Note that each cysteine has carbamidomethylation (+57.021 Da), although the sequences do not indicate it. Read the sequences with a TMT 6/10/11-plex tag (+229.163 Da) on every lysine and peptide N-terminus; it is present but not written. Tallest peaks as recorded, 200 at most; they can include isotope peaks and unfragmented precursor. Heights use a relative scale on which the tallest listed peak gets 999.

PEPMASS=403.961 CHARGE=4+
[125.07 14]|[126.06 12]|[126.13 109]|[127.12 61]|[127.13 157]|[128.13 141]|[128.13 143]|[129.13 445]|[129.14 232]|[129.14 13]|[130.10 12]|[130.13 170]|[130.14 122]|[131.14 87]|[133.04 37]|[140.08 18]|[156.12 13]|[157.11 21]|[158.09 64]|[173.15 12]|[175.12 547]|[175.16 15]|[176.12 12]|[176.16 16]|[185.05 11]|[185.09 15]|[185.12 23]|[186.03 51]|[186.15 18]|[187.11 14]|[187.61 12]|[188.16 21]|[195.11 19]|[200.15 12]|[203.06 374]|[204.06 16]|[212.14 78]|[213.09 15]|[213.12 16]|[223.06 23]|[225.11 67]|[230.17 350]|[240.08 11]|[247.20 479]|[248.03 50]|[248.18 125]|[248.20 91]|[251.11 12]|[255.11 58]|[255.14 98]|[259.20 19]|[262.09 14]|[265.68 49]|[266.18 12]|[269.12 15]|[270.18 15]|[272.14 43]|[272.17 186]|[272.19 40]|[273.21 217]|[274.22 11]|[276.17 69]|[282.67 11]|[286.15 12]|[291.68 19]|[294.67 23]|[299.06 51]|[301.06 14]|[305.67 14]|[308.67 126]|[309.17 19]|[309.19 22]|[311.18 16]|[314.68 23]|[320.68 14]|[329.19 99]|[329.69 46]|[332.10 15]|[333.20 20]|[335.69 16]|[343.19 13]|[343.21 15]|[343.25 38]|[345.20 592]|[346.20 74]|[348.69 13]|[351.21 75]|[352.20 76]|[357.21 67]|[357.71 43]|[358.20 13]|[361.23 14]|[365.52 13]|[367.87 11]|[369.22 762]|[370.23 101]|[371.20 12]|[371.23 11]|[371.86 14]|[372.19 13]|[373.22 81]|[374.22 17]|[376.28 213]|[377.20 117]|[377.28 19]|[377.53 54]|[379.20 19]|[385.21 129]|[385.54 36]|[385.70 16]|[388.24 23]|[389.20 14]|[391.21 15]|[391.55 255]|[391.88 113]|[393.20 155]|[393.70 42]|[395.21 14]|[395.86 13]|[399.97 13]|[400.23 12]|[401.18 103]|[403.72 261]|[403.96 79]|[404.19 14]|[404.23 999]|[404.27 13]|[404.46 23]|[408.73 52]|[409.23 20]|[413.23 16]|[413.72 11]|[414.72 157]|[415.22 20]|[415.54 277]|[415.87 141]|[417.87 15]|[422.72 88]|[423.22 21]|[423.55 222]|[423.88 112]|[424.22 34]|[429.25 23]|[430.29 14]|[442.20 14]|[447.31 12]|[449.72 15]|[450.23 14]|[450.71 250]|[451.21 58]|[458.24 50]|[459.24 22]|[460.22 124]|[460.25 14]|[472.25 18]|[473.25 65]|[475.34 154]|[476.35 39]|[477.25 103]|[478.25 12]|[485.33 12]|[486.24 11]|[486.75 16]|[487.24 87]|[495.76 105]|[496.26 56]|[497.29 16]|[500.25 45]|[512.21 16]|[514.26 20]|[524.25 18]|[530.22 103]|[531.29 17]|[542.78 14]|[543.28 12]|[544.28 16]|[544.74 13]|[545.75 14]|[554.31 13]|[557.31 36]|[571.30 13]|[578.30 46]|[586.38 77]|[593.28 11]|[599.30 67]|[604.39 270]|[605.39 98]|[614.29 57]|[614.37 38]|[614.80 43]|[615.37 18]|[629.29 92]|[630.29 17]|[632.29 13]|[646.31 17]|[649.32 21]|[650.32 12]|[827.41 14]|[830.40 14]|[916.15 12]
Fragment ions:
| m/z | ion |
|---|---|
| 175.12 | y1 +R |
| 272.17 | y2 +P |
| 369.22 | y3 +P |
| 185.12 | y3++ |
| 320.68 | y5++ +RD |
| 385.21 | y6++ +E |
| 449.72 | y7++ +E |
| 423.55 | y10+++ +DRV |
| 345.20 | b1 +D |
| 460.22 | b2 +D |
| 308.67 | b3++ +R |
| 358.20 | b4++ +V |
| 422.72 | b5++ +E |
| 487.24 | b6++ +E |
| 377.20 | b7+++ +R |
| 415.54 | b8+++ +D |
| 157.11 | y1-H2O |
| 158.09 | y1-NH3 |
| 255.14 | y2-NH3 |
| 351.21 | y3-H2O |
| 352.20 | y3-NH3 |
| 599.30 | b3-NH3 |
| 827.41 | b5-NH3 |
| 413.72 | b5-H2O++ |
| 614.29 | b8-NH3++ |
| 403.96 | precursor++++ |
| 371.20 | int. DRV |
| 401.18 | int. ERD |
| 500.25 | int. DRVE |
| 514.26 | int. RVEE |
| 530.22 | int. EERD |
| 230.17 | intact tag |
| 126.13 | tag reporter |
| 127.12 | tag reporter |
| 127.13 | tag reporter |
| 128.13 | tag reporter |
| 128.13 | tag reporter |
| 129.13 | tag reporter |
| 129.14 | tag reporter |
| 129.14 | tag reporter |
| 130.13 | tag reporter |
| 130.14 | tag reporter |
| 131.14 | tag reporter |
| 176.12 | y1 isotope |
| 309.17 | b3++ isotope |
| 346.20 | b1 isotope |
| 370.23 | y3 isotope |
| 371.23 | y3 2nd isotope |
| 377.53 | b7+++ isotope |
| 415.87 | b8+++ isotope |
| 423.22 | b5++ isotope |
| 423.88 | y10+++ isotope |
| 424.22 | y10+++ 2nd isotope |
| 450.23 | y7++ isotope |
| 614.80 | b8-NH3++ isotope |
Interpretation: DDRVEERDPPR
Confidence: firm, 99%
Modified residues: only the fixed ones
Formula: C63[13C]4H110N21[15N]O24
Calculated monoisotopic mass: 1611.8168 Da
Explained intensity: 47%
Protein: Eukaryotic translation initiation factor 3 subunit A (EIF3A, Q14152)
Residues: 1318-1328
Precursor neutral mass: 1611.815 Da

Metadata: Sample organism: Homo sapiens. Protein digestion was performed with trypsin. Instrument: Q Exactive, HCD.